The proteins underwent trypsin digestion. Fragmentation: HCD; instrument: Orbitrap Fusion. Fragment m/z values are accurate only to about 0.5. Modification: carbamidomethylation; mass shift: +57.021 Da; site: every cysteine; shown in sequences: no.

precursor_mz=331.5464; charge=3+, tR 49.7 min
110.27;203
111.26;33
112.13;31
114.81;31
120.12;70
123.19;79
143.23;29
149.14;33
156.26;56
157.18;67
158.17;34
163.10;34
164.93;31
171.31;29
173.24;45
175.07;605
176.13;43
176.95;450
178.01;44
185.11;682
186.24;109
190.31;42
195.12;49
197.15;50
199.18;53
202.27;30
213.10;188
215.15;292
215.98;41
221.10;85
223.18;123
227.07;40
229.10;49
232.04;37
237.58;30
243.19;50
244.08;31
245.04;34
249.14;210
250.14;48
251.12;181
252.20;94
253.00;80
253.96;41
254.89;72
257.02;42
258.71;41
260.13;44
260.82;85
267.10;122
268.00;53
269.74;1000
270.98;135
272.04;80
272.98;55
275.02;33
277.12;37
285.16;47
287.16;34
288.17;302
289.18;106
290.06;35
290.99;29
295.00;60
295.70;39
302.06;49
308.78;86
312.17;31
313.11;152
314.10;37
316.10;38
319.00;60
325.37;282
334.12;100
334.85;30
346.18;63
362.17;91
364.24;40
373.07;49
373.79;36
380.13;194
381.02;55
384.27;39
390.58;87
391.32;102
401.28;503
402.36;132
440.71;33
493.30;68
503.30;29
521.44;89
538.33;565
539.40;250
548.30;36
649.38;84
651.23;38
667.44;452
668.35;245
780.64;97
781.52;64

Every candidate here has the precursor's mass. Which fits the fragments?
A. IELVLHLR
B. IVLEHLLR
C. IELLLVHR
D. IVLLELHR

Select B (IVLEHLLR). b and y ions with a match: 8 for A, 11 for B, 6 for C and 9 for D.

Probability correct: 0.99
Ion assignments:
175.07 y_1
288.17 y_2
401.28 y_3
538.33 y_4
269.74 y_4^2+
667.44 y_5
334.12 y_5^2+
223.18 y_5^3+
390.58 y_6^2+
213.10 b_2
649.38 y_5-18
195.12 b_2-18
185.11 a_2
260.82 y_6^3+ or y_4-18^2+
402.36 y_3 isotope
539.40 y_4 isotope
668.35 y_5 isotope